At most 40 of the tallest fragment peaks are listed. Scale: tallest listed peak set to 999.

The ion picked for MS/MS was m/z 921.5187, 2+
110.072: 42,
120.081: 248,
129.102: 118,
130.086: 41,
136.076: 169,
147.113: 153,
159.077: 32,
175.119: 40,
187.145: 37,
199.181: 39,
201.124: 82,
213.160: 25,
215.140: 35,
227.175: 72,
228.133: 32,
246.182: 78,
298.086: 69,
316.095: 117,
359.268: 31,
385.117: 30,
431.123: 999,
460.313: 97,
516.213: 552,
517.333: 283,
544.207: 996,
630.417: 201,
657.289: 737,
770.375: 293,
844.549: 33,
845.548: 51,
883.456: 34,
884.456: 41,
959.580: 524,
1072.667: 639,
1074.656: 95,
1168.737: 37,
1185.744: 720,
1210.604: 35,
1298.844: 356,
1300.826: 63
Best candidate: C[Pyro-carbamidomethyl]TADILLLDTLLGTLVK
Estimated probability: 70%
Competing matches: none of these [30%]
Marked peaks: 147.113 [y1] | 246.182 [y2] | 359.268 [y3] | 460.313 [y4] | 517.333 [y5] | 630.417 [y6] | 844.549 [y8] | 959.580 [y9] | 1072.667 [y10] | 1185.744 [y11] | 316.095 [b3] | 431.123 [b4] | 544.207 [b5] | 657.289 [b6] | 770.375 [b7] | 883.456 [b8] | 129.102 [y1-H2O] | 130.086 [y1-NH3] | 298.086 [b3-H2O] | 516.213 [a5] | 159.077 [int. GT] | 187.145 [int. TL-CO] | 199.181 [int. IL-CO] | 213.160 [int. LV] | 215.140 [int. TL] | 227.175 [int. IL]

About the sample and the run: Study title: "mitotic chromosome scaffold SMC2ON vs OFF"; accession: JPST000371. Sample: Gallus gallus. Proteolytic enzyme: trypsin. Spectra from LTQ Orbitrap Velos.